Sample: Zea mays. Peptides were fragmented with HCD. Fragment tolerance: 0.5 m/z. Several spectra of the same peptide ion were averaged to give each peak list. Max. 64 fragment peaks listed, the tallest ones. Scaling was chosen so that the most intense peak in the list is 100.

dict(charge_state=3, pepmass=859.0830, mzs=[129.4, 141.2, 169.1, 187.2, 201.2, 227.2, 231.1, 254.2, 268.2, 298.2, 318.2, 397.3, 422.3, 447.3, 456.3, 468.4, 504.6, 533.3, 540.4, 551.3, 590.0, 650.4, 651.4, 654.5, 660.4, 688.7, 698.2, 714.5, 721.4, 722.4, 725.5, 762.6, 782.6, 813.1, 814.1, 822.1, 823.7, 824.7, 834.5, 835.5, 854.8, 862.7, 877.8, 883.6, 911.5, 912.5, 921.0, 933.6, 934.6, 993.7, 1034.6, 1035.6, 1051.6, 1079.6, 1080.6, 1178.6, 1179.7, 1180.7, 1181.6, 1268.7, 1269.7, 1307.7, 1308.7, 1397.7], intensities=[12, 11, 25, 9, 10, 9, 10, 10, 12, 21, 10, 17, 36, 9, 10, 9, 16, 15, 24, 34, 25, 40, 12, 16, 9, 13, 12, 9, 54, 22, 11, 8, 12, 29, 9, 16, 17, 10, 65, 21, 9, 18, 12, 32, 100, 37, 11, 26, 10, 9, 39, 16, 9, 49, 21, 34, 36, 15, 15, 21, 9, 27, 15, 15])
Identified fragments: 911.5 b(9) | 834.5 y(7) | 721.4 y(6) | 1079.6 b(11) | 650.4 y(5) | 1034.6 y(9) | 912.5 b(9) M+1 | 422.3 y(3) | 551.3 y(4) | 1178.6 b(12) | 883.6 a(9) | 813.1 b(16)-H2O²⁺ | 1307.7 b(13) | 933.6 y(8) | 590.0 b(12)²⁺ | 540.4 b(11)²⁺ | 722.4 y(6) M+1 | 835.5 y(7) M+1 | 1080.6 b(11) M+1 | 1268.7 y(11) | 862.7 b(17)-H2O²⁺ | 1035.6 y(9) M+1 | 822.1 b(16)²⁺ | 654.5 b(13)²⁺ | 533.3 y(4)-H2O | 1397.7 y(12) | 1181.6 y(10) | 1308.7 b(13) M+1 | 782.6 b(8) | 698.2 b(14)²⁺ | 651.4 y(5) M+1 | 725.5 b(7) | 456.3 b(9)²⁺ | 934.6 y(8) M+1 | 254.2 b(2) | 1269.7 y(11) M+1 | 1051.6 a(11) | 762.6 b(15)-H2O²⁺
What it could be:
  RPSPEGTGEPAVESFTVLAVEC(+57.02)DK | 99%
Modified residues: carbamidomethylation on C22
Molecular formula: C110H175N29O40S
Monoisotopic mass: 2574.2272 Da
Share of listed intensity explained: 74%
Backbone bonds with an ion: 15 of 23
Residues whose order the peaks leave open: R1-P2, S3-T7, P10-A11, C22-K24